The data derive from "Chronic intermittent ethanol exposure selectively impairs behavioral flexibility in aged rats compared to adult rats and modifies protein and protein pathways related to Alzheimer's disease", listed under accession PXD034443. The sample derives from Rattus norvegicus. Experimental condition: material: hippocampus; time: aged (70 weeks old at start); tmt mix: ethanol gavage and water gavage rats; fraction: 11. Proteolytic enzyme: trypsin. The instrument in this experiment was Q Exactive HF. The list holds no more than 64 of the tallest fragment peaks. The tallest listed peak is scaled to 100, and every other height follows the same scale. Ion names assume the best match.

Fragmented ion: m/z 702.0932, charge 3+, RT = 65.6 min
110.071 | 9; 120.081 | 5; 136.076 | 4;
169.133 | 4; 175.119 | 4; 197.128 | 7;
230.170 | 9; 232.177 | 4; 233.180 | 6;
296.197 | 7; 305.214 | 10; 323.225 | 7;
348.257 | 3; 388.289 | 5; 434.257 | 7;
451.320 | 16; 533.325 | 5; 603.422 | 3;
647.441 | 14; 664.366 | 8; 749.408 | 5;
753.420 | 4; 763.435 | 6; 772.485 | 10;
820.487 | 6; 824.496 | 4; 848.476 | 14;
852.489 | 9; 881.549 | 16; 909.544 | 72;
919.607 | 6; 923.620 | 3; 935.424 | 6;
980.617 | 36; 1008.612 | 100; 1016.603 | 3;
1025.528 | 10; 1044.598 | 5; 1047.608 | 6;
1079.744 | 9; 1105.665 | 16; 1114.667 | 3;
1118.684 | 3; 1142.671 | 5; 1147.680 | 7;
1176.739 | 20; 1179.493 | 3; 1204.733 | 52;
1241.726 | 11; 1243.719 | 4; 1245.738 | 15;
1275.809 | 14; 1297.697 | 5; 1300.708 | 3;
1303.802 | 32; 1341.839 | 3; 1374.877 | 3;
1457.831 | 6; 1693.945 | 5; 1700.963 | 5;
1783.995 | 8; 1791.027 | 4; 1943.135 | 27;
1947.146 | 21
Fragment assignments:
451.320	y1
647.441	y3
1079.744	y4
1341.839	y6
434.257	b1
533.325	b2
664.366	b3
763.435	b4
1025.528	b6
1457.831	b7
120.081	immonium F
305.214	tag ion
Proposed peptide: [TMTpro]-EVMVFDK[TMTpro]PVK[TMTpro] (confidence 0.90)
Modifications: a TMTpro tag on the N-terminus, a TMTpro tag on K7 and a TMTpro tag on K10; Chemical formula: C79[13C]21H165N15[15N]6O24S; Monoisotopic mass: 2103.2584 Da; Precursor mass error: -0.3 ppm; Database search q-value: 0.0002; Observed mass: 2103.258 Da; Stretches of unproven order: F5-D6, P8-V9